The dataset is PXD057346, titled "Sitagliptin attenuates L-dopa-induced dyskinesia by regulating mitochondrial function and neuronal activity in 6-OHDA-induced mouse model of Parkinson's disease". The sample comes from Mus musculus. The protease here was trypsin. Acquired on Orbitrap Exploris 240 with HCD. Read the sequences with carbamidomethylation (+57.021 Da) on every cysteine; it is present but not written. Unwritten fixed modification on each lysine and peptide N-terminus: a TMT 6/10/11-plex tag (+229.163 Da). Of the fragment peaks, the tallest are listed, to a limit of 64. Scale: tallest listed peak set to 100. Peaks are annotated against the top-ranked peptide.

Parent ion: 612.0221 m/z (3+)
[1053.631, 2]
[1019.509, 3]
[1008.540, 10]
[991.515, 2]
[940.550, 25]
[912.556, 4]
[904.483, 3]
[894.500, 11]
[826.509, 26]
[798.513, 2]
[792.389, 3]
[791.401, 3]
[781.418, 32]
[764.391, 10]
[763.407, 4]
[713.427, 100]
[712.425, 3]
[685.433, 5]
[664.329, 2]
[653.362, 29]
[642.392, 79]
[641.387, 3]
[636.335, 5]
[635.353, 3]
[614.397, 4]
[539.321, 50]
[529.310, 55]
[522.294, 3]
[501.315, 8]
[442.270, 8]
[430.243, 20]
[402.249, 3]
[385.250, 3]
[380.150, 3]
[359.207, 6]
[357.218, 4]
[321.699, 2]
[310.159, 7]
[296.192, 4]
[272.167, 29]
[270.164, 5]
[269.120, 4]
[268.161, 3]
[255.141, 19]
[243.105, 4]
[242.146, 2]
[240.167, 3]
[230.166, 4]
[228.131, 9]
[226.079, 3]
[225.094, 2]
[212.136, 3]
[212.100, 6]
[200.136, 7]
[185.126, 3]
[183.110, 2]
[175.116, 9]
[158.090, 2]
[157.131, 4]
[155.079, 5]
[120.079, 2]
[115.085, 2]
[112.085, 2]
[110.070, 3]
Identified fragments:
ion	m/z
y1	175.116
y2	272.167
y3	385.250
y4	442.270
y5	539.321
y5++	270.164
y6	653.362
y7	781.418
y8	894.500
y9	1008.540
b1	359.207
b2	430.243
b3	529.310
b4	642.392
b5	713.427
b6	826.509
b7	940.550
b8	1053.631
y1-NH3	158.090
y2-NH3	255.141
y5-NH3	522.294
y6-NH3	636.335
y7-NH3	764.391
y9-NH3	991.515
a2	402.249
a3	501.315
a4	614.397
a5	685.433
a6	798.513
a7	912.556
internal-PG	155.079
internal-LA-CO	157.131
internal-LA	185.126
internal-LN-CO	200.136
internal-NP	212.100
internal-LN	228.131
internal-IQ	242.146
internal-QN	243.105
internal-PGI	268.161
internal-NPG	269.120
imm(R-NH3)	112.085
intact tag	230.166
Ranking:
1. EAVLALNIQNPGIPR (secure)
Mods: only the fixed ones
Molecular formula: C79[13C]4H141N22[15N]O23
Calculated mass: 1833.0675 Da
Matched intensity: 90%
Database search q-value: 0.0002
From protein: Semaphorin-4A (Sema4a, Q62178)
Protein's organism: Mus musculus
Stretches of unproven order: none